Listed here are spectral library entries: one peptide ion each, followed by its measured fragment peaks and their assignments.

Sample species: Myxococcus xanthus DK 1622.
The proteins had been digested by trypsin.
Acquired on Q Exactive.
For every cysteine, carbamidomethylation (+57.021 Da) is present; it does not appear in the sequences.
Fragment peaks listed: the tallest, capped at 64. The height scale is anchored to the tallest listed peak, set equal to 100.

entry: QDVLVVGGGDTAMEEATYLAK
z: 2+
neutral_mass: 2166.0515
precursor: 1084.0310
productMz: [185.164, 199.144, 213.160, 215.102, 218.150, 226.082, 226.118, 227.066, 228.135, 244.093, 280.129, 297.155, 298.139, 312.229, 315.167, 325.150, 326.133, 328.187, 331.234, 341.218, 343.161, 397.209, 410.238, 411.225, 427.255, 438.235, 439.219, 442.230, 456.246, 494.298, 510.294, 526.330, 527.321, 537.304, 538.289, 541.294, 555.314, 595.350, 601.319, 636.370, 637.361, 654.388, 666.383, 795.431, 848.312, 919.357, 924.469, 1002.380, 1055.509, 1056.526, 1075.528, 1101.452, 1126.547, 1165.452, 1227.595, 1342.623, 1399.640, 1456.658, 1495.681, 1513.684, 1594.736, 1612.756, 1711.825, 1824.901]
ab: [6, 4, 16, 9, 10, 8, 2, 5, 6, 46, 3, 4, 7, 9, 11, 12, 12, 22, 10, 4, 100, 6, 4, 15, 16, 16, 36, 13, 64, 9, 13, 3, 15, 12, 17, 5, 36, 9, 4, 3, 4, 7, 13, 10, 4, 4, 7, 4, 10, 4, 4, 3, 6, 3, 12, 4, 10, 21, 4, 84, 5, 63, 19, 10]
assignment: ["internal VL-CO", "internal VV", "internal VL", "internal DV", "y2", "b2-H2O", null, "b2-NH3", null, "b2", null, null, null, "internal VLV", "a3", "b3-H2O", "b3-NH3", "internal DVL", "y3", null, "b3", null, null, null, "internal DVLV", "b4-H2O", "b4-NH3", null, "b4", "y4", null, null, "a5", "b5-H2O", "b5-NH3", null, "b5", "y5", null, "b6-H2O", "b6-NH3", "b6", "y6", "y7", null, null, "y8", null, "y9", null, "precursor-NH3++", null, "y10", null, "y11", "y12", "y13", "y14", "y15-H2O", "y15", "y16-H2O", "y16", "y17", "y18"]
Chance of being right: 99%

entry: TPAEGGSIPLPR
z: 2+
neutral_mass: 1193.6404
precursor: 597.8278
productMz: [84.045, 84.081, 86.097, 101.072, 102.056, 110.072, 112.088, 120.081, 129.066, 129.103, 136.076, 141.102, 143.118, 147.113, 153.103, 155.082, 169.097, 170.060, 171.113, 173.092, 173.129, 175.119, 185.166, 197.129, 199.108, 201.088, 213.087, 225.124, 241.082, 242.153, 252.133, 255.145, 256.145, 258.109, 270.145, 272.172, 288.204, 298.138, 298.162, 298.660, 312.178, 338.099, 353.182, 355.125, 356.113, 373.135, 399.188, 475.719, 476.217, 476.711, 482.309, 498.265, 499.264, 547.305, 595.310, 682.426, 711.340, 712.341, 739.452, 796.468, 840.374, 841.383, 925.511, 996.547]
ab: [49, 12, 82, 100, 11, 35, 8, 22, 18, 20, 21, 22, 7, 8, 6, 8, 31, 11, 48, 8, 10, 73, 6, 65, 43, 9, 8, 28, 23, 10, 11, 13, 10, 14, 33, 12, 8, 8, 8, 27, 25, 7, 38, 13, 8, 10, 13, 7, 18, 17, 43, 8, 9, 21, 55, 8, 10, 12, 15, 69, 9, 15, 50, 47]
assignment: ["E-H2O immonium", null, "L/I immonium", null, "E immonium", null, "R-NH3 immonium", null, null, null, null, "internal PA-CO", null, null, null, null, "internal PA", null, "a2", "internal AE-CO", null, "y1", null, null, "b2", "internal AE", null, null, null, "a3", "b3-H2O", "y2-NH3", null, "internal AEG", "b3", "y2", null, "internal PAE", null, null, null, null, null, null, null, null, "b4", null, null, null, "y4", null, null, "y11++", null, "y6", null, null, "y7", "y8", null, null, "y9", "y10"]
Chance of being right: 99%